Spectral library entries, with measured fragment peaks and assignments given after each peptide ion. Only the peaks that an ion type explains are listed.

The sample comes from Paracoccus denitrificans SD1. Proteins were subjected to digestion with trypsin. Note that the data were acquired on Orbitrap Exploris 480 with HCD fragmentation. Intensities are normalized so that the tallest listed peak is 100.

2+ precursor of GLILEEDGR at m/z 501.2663
84.045 2 immonium E-H2O
86.097 100 immonium L/I
102.055 2 immonium E
112.087 2 immonium R-NH3
143.118 15 a2
158.092 2 y1-NH3
171.113 12 b2
175.119 10 y1
199.181 8 internal-LI-CO
215.139 5 internal-LE-CO
227.176 4 internal-LI
232.140 15 y2
243.134 3 internal-LE
284.197 11 b3
347.168 4 y3
476.208 8 y4
492.263 2 precursor-H2O 2+
587.238 2 y5-H2O
605.252 22 y5
718.335 33 y6
831.419 9 y7
Confidence in the match: confident, 99%

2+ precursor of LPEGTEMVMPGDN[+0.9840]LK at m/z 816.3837
129.102 17 y1-H2O
130.086 11 y1-NH3
147.113 27 y1
183.149 27 a2
187.072 4 internal-EG
199.108 11 internal-PE-CO
211.145 24 b2
227.103 26 internal-PE
242.186 3 y2-H2O
260.197 72 y2
270.108 11 internal-PGD
284.124 16 internal-PEG
288.119 3 internal-EGT
340.187 15 b3
375.224 32 y3
385.175 9 internal-PEGT
397.210 4 b4
480.250 3 b5-H2O
514.218 15 internal-PEGTE
547.273 3 y5
609.291 3 b6-H2O
626.317 13 y6-H2O
627.303 4 b6
644.325 100 y6
730.341 7 a7
750.845 13 y14-H2O 2+
757.356 7 y7-H2O
758.341 10 b7
759.845 65 y14 2+
775.366 45 y7
807.379 15 precursor-H2O 2+
829.415 7 a8
839.390 3 b8-H2O
857.407 28 b8
874.438 23 y8
988.446 20 b9
1005.478 27 y9
1116.515 3 y10-H2O
1134.516 17 y10
1235.568 9 y11
1292.598 35 y12
1372.582 13 b13
1403.613 7 y13-H2O
1421.635 22 y13
1518.679 3 y14
Confidence in the match: confident, 99%

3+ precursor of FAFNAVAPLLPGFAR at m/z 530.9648
120.081 13 immonium F
155.081 4 internal-PG
158.092 1 y1-NH3
175.119 10 y1
183.149 11 internal-PL-CO
186.088 1 internal-NA
191.118 4 a2
211.144 10 internal-PL
219.113 5 b2
262.119 3 internal-FN
274.153 47 y5 2+
282.181 1 internal-APL
285.156 1 internal-NAV
302.150 3 internal-PGF
324.228 3 internal-PLL
333.156 7 internal-AFN
356.193 1 internal-NAVA
373.187 3 internal-PGFA
393.225 5 y3
404.191 7 internal-AFNA
435.763 1 y8 2+
450.246 21 y4
480.225 1 b4
523.263 3 a5
534.237 3 b5-NH3
547.299 100 y5
551.260 11 b5
633.301 4 b6-NH3
650.329 4 b6
660.383 12 y6
704.344 10 b7-NH3
721.365 9 b7
773.467 5 y7
818.424 2 b8
870.521 11 y8
914.482 1 b9-NH3
931.508 3 b9
941.554 4 y9
Confidence in the match: confident, 99%